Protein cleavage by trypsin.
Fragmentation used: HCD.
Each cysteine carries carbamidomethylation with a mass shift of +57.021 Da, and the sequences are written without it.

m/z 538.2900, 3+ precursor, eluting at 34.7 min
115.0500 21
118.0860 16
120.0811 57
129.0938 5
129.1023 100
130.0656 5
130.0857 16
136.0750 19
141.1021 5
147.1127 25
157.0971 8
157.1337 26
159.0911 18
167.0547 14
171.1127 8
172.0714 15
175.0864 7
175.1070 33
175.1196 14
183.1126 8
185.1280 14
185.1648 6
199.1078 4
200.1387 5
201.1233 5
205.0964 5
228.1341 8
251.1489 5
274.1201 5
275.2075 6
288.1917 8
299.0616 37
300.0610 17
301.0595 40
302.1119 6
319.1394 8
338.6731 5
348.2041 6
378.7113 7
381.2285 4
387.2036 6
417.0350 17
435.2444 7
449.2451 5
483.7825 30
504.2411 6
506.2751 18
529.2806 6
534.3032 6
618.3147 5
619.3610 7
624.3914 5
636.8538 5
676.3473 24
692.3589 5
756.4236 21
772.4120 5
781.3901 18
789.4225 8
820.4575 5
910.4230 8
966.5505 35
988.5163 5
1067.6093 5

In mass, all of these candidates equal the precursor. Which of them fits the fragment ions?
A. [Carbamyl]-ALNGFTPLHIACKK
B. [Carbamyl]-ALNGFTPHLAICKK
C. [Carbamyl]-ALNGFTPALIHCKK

A ([Carbamyl]-ALNGFTPLHIACKK). b and y ions with a match: 13 for A, 10 for B and 9 for C.

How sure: 0.99
Marked peaks: b1 = 115.0500; imm F = 120.0811; y1-H2O = 129.1023; y1-NH3 = 130.0857; y1 = 147.1127; a2 = 200.1387; b2 = 228.1341; y2 = 275.2075; int(NGF) = 319.1394; int(PLH) = 348.2041; y6²⁺ = 378.7113; y3 = 435.2444; y8²⁺ = 483.7825; y4 = 506.2751; y9²⁺ = 534.3032; y5 = 619.3610; int(PLHIAC) = 692.3589; y6 = 756.4236; y8 = 966.5505; y9 = 1067.6093